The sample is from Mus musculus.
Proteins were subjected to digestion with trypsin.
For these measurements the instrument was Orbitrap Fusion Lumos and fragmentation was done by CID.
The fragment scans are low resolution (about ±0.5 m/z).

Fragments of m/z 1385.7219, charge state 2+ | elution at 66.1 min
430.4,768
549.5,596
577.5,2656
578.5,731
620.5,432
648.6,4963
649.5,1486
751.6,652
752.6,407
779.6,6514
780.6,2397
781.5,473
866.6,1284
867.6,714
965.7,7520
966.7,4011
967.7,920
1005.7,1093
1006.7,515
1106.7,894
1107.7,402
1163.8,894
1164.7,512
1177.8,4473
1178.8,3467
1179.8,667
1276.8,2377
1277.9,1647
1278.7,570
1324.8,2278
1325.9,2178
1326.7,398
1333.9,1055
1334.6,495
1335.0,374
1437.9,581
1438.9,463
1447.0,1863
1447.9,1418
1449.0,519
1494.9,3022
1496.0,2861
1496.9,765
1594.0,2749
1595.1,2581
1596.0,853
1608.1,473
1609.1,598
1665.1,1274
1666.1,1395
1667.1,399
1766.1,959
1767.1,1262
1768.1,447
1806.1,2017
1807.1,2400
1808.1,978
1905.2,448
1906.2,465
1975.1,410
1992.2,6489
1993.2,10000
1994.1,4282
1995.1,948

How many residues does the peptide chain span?
24 residues long.

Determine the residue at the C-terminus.
R (arginine).

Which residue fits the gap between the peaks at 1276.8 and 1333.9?
The gap equals 57.1 and corresponds to glycine (G), which has a residue mass of 57.0.

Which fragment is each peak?
752.6 y6, 866.6 y8 +GG, 965.7 y9 +V, 1177.8 y11 +PD, 1324.8 y12 +F, 1437.9 y13 +L, 1494.9 y14 +G, 1608.1 y15 +I, 1665.1 y16 +G, 1766.1 y17 +T, 1992.2 y19 +PE, 430.4 b2 +[+229.1629]-SL, 577.5 b3 +F, 648.6 b4 +A, 779.6 b5 +M, 1005.7 b7 +PE, 1106.7 b8 +T, 1163.8 b9 +G, 1276.8 b10 +I, 1333.9 b11 +G, 1447.0 b12 +L, 1594.0 b13 +F, 1806.1 b15 +PD, 1905.2 b16 +V, 1975.1 y19-NH3, 549.5 a3, 620.5 a4, 751.6 a5, 578.5 b3 iso1, 649.5 b4 iso1, 780.6 b5 iso1, 867.6 y8 iso1, 966.7 y9 iso1, 1006.7 b7 iso1, 1107.7 b8 iso1, 1164.7 b9 iso1, 1178.8 y11 iso1, 1277.9 b10 iso1, 1325.9 y12 iso1, 1438.9 y13 iso1, 1447.9 b12 iso1, 1496.0 y14 iso1, 1595.1 b13 iso1, 1666.1 y16 iso1, 1767.1 y17 iso1, 1807.1 b15 iso1, 1906.2 b16 iso1

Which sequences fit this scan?
[+229.1629]-SLFAMPETGIGLFPDVGGGYFLPR
Reliability: almost certain, 99%

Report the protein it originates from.
3-hydroxyisobutyryl-CoA hydrolase, mitochondrial (Hibch, Q8QZS1), residues 162 to 185.

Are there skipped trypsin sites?
Count: 0.

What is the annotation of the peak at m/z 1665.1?
It is y16 at m/z 1665.1: the last 16 residues (GIGLFPDVGGGYFLPR), charge 1+.

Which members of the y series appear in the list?
y6, y8, y9, y11, y12, y13, y14, y15, y16, y17 and y19.